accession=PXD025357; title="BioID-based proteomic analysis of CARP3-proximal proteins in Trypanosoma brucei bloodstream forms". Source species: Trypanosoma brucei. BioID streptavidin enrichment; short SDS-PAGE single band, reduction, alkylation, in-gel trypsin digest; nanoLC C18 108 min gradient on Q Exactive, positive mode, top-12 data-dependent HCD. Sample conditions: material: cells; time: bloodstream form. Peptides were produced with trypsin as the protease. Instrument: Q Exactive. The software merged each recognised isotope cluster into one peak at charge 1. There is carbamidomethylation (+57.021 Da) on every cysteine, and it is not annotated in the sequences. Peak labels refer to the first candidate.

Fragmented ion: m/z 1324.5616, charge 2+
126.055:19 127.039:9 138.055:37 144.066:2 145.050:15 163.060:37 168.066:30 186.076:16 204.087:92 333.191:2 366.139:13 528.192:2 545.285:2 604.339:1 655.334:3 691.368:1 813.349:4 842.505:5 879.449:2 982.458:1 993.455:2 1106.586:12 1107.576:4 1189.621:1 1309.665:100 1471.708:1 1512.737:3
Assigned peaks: y2 +WK 333.191, y5 +GTI 604.339, y6 +S 691.368, y8 +TS 879.449, ox HexNAc fragment 138.055, ox HexNAc fragment 144.066, ox HexNAc-2H2O 168.066, ox HexNAc-H2O 186.076, ox HexNAc 204.087, ox HexHexNAc 366.139, ox Hex2HexNAc 528.192, Y1^2+ 655.334, Y0 1106.586, Y1 1309.665, Y2 1512.737
Possible sequences:
1. IN(HexNAc2Hex7)TSSGTIWK isolated at M+1 [good, 90%]
PTMs: an N-glycan of composition HexNAc2Hex7 on N2
Monoisotopic mass: 2646.1053 Da
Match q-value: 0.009
Observed mass: 2647.109 Da (M+1 peak)
Stretches of unproven order: I1-N2, T3-S4, G6-I8, W9-K10